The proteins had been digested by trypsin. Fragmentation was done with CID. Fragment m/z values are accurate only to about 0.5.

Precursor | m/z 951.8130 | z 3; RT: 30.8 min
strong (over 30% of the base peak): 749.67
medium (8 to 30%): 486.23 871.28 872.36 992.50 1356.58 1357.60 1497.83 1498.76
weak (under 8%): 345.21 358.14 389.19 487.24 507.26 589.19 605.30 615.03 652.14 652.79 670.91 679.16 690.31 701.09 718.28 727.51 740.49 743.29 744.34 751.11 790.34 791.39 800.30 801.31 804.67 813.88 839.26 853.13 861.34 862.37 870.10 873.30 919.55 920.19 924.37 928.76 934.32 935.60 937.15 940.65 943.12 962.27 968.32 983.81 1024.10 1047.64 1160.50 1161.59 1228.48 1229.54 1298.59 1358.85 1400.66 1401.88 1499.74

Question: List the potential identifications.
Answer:
1. (+229.16)-DEDPNAPPYQPPPPFTAPMEGK(+229.16) (very strong)

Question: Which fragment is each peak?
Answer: b3+ = 589.19, y10++ = 652.79, y11++ = 701.09, b11++ = 727.51, y12++ = 749.67, y5+ = 790.34, b5+ = 800.30, y13++ = 813.88, y6+ = 861.34, y6+ 13C = 862.37, b6+ = 871.28, b6+ 13C = 872.36, y15-H2O++ = 934.32, y16++ = 992.50, b10+ = 1356.58, b10+ 13C = 1357.60, y11+ = 1400.66, y12+ = 1497.83

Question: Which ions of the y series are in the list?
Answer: y5, y6, y10, y11, y12, y13 and y16.

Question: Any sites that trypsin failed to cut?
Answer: None.